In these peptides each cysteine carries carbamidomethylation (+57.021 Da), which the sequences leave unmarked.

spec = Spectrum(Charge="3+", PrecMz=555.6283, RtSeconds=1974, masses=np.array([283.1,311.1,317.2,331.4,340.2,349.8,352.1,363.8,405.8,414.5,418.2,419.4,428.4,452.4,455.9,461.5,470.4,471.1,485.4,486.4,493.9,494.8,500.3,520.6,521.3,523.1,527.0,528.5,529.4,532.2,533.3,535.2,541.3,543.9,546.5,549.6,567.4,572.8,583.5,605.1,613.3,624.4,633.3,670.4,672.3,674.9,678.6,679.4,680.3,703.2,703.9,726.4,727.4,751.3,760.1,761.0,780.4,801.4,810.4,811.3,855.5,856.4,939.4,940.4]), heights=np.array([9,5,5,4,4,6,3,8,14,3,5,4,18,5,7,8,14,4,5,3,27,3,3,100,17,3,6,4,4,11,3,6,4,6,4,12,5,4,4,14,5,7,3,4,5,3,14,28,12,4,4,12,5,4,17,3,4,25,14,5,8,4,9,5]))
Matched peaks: 317.2 is y3 +GLK, 418.2 is y4 +T, 532.2 is y5 +N, 679.4 is y6 +F, 810.4 is y7 +M, 405.8 is y7 2+, 939.4 is y8 +E, 470.4 is y8 2+, 500.3 is b5, 613.3 is b6 +L, 726.4 is b7 +L, 855.5 is b8 +E, 428.4 is b8 2+, 493.9 is b9 2+ +M, 567.4 is b10 2+ +F, 760.1 is b14 2+, 283.1 is b3-NH3, 549.6 is precursor-H2O 3+, 533.3 is y5 isotope, 680.3 is y6 isotope, 727.4 is b7 isotope, 811.3 is y7 isotope, 856.4 is b8 isotope, 940.4 is y8 isotope
Best hit: GKNAELLEMFNTGLK
Confidence in the match: very strong
Mods: none | Monoisotopic mass: 1663.8603 Da | Share of listed intensity explained: 43% | Protein's organism: Eubacterium limosum | Order taken from the database: G1-E5, G13-L14

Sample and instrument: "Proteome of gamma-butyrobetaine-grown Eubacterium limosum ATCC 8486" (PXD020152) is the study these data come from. In terms of species, the sample is from Eubacterium limosum. Sample details: strain: ATCC 8486; genome: CP019962.1; material: cells; treatment: gamma-butyrobetaine as growth substrate; dose: 50 mM; medium: defined anaerobic low salt medium. Digestion of the proteins employed trypsin. The experiment used Orbitrap Fusion as its mass spectrometer. MS2 resolution: low (0.5 m/z tolerance).